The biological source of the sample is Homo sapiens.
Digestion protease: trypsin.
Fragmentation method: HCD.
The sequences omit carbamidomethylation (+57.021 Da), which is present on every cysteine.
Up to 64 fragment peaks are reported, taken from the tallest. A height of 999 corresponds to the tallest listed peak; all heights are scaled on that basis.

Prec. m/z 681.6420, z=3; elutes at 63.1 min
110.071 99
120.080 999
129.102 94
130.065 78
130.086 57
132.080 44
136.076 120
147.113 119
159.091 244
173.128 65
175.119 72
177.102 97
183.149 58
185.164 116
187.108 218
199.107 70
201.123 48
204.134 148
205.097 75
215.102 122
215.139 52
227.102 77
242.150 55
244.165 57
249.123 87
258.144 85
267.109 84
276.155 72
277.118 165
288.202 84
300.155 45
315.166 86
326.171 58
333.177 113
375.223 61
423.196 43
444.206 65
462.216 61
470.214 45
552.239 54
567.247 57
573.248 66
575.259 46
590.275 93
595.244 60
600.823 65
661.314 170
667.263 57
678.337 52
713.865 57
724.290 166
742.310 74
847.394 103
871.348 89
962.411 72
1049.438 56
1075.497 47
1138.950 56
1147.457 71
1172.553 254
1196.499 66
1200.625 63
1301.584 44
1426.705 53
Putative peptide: FGN[Deamidated]DGLHEPLDWAQEEGK - 0.99
Molecular formula: C90H127N23O32
Calculated mass: 2041.9017 Da
Mass error: +1.2 ppm
Bonds covered: 12 of 17
Order taken from the database: F1-G2, N3-H7
Explained peaks: y1 (147.113), y2 (204.134), y3 (333.177), y4 (462.216), y5 (590.275), y6 (661.314), y7 (847.394), y8 (962.411), y9 (1075.497), y10 (1172.553), y11 (1301.584), b2 (205.097), b7 (742.310), b8 (871.348), b11 (1196.499), y1-18 (129.102), y1-17 (130.086), y2-17 (187.108), y3-18 (315.166), y4-18 (444.206), y5-17 (573.248), a2 (177.102), internal EP-28 (199.107), internal EP (227.102), internal HE (267.109), internal PLD (326.171), internal DGLH (423.196), immonium H (110.071), immonium F (120.080), immonium W (159.091)